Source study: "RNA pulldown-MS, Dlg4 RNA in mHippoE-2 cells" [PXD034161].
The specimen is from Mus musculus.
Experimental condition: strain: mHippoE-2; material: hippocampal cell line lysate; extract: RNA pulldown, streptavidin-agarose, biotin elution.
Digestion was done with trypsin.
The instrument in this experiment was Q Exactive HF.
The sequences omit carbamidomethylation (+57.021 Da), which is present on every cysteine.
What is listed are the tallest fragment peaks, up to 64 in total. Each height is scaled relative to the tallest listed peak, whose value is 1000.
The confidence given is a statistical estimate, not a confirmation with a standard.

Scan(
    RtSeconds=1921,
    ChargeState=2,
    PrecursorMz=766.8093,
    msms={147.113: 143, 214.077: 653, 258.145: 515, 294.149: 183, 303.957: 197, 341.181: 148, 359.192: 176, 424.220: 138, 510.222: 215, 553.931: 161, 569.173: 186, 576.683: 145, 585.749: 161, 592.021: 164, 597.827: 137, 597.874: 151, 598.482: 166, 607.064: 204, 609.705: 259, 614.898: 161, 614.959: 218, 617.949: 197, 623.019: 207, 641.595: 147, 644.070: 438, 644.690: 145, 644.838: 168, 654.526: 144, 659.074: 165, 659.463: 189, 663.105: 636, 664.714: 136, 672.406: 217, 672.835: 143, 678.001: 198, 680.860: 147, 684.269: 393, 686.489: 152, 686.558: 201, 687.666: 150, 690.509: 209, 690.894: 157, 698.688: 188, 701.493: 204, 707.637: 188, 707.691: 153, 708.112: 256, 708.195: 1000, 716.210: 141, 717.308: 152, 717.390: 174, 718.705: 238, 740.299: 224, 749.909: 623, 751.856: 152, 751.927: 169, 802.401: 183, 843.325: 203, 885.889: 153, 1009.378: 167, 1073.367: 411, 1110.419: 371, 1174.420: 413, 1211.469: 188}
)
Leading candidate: SGLTTDDDAM[Oxidation]SEM[Oxidation]K, probability 99%
Modifications: oxidation on M10 and oxidation on M13
Mass error: +1.5 ppm
Organism: Mus musculus
Measured neutral mass: 1531.604 Da
Order not shown by the fragments: S1-L3, D8-M10
Peaks accounted for: y1 at 147.11 | b3 at 258.15 | y2 at 294.15 | b4-H2O at 341.18 | b4 at 359.19 | y4 at 510.22 | y7 at 843.33 | y9-CH4SO at 1009.38 | y9 at 1073.37 | b11 at 1110.42 | y10 at 1174.42 | y11-CH4SO at 1211.47